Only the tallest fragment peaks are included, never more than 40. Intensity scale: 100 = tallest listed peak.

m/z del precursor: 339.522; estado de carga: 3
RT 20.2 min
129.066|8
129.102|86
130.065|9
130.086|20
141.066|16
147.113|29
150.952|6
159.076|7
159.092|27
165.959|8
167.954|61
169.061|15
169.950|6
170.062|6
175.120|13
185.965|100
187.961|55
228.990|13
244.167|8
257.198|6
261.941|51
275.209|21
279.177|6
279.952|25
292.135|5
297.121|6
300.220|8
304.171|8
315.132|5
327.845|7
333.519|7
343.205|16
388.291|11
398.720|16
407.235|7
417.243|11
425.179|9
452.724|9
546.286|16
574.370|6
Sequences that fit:
1. QGEQWIKK: high, 99%
Modifications: none | Formula: C46H73N13O13 | Intensity explained: 37% | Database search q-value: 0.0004 | Order not shown by the fragments: Q1-E3
Fragment assignments: 147.113 y1 +K | 275.209 y2 +K | 388.291 y3 +I | 574.370 y4 +W | 315.132 b3 +QGE | 129.102 y1-H2O | 130.086 y1-NH3 | 257.198 y2-H2O | 279.177 y4-NH3++ | 343.205 y5-NH3++ | 407.235 y6-H2O++ | 169.061 b2-NH3 | 297.121 b3-H2O | 425.179 b4-H2O | 333.519 parent-H2O+++ | 159.092 imm W

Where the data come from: Recorded for this sample: organism: Metallosphaera javensis and Candidatus Micrarchaeota ARM-1; material: whole cells; treatment: co-culture with symbiont ARM-1. Protease: trypsin. The measurements used Orbitrap Exploris 480 as the mass spectrometer and HCD for fragmentation.